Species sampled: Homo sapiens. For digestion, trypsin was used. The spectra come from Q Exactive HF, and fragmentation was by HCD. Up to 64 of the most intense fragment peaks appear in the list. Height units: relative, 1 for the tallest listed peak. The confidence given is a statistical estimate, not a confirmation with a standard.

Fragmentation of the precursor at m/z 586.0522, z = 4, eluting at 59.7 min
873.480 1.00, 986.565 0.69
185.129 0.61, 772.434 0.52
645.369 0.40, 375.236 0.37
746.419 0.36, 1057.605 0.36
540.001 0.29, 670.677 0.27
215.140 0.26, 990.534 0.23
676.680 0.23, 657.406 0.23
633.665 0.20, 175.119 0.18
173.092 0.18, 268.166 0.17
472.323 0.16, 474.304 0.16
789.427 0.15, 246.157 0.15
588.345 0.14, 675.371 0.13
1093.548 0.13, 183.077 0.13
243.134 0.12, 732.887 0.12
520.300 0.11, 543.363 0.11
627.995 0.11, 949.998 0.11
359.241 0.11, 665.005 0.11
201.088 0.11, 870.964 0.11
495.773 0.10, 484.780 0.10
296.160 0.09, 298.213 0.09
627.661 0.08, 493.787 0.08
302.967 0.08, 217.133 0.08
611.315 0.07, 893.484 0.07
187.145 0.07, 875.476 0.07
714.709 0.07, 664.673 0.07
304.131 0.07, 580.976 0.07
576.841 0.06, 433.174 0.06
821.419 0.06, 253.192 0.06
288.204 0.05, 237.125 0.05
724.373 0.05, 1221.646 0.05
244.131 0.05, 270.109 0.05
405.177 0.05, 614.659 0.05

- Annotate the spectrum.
  * 175.119 = y1
* 288.204 = y2
* 375.236 = y3
* 474.304 = y4
* 588.345 = y5
* 645.369 = y6
* 746.419 = y7
* 893.484 = y8
* 990.534 = y9
* 495.773 = y9^2
* 1093.548 = y10
* 1221.646 = y11
* 675.371 = y12^2
* 732.887 = y13^2
* 789.427 = y14^2
* 870.964 = y15^2
* 580.976 = y15^3
* 614.659 = y16^3
* 949.998 = y17^2
* 633.665 = y17^3
* 676.680 = y18^3
* 201.088 = b2
* 875.476 = y8-H2O
* 724.373 = y13-NH3^2
* 183.077 = b2-H2O
* 296.160 = b3-H2O
* 173.092 = a2

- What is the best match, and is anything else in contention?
  EAIEGTYIDKKCPFTGNVSIR
Chance of being right: 99%

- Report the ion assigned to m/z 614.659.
  m/z 614.659 is assigned as y16^3, that is, the last 16 residues (TYIDKKCPFTGNVSIR), charge 3+.

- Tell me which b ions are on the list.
  b2.

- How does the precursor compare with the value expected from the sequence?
  Calculated m/z 586.0519 implies an error of +0.6 ppm.